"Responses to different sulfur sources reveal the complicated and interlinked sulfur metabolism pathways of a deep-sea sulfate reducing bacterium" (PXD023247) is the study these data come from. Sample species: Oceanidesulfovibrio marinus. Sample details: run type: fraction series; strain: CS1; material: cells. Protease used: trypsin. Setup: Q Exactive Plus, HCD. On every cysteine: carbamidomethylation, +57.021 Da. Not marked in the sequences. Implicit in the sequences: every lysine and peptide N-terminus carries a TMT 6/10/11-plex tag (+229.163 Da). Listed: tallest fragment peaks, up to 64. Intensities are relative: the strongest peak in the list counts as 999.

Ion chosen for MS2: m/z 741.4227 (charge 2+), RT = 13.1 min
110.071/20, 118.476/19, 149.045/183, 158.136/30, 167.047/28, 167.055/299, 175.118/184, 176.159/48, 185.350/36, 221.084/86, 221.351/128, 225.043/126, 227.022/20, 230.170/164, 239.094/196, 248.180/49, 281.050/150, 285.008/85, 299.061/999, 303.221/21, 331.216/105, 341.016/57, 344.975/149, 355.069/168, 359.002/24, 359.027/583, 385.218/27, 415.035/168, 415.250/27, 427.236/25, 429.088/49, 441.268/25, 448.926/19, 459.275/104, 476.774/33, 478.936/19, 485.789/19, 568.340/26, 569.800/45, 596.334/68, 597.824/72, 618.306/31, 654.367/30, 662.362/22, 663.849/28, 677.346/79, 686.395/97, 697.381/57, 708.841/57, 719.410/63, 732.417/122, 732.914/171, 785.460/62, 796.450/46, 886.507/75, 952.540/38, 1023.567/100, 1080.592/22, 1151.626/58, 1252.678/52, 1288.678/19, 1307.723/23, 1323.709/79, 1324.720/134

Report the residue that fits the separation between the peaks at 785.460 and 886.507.
Difference 101.047, in line with threonine (T) (residue mass 101.048).

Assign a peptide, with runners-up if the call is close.
1) TQHTVGVQNIR (99%)

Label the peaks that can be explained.
y1 at 175.118, y6 at 686.395, y7 at 785.460, y8 at 886.507, y9 at 1023.567, y10 at 1151.626, b1 at 331.216, b2 at 459.275, b3 at 596.334, b4 at 697.381, b5 at 796.450, b6^2+ at 427.236, b7 at 952.540, b7^2+ at 476.774, b8 at 1080.592, b9^2+ at 597.824, b10 at 1307.723, b10^2+ at 654.367, y3-NH3 at 385.218, b2-H2O at 441.268, a1 at 303.221, a3 at 568.340, precursor-H2O^2+ at 732.417, precursor-NH3^2+ at 732.914, Imm-H at 110.071, intact tag at 230.170

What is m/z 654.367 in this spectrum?
The ion b10^2+ accounts for m/z 654.367: the first 10 residues (TQHTVGVQNI), charge 2+.

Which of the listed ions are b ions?
b1, b2, b3, b4, b5, b6, b7, b8, b9 and b10.

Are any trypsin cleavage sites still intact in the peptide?
There are none.

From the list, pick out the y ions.
y1, y6, y7, y8, y9 and y10.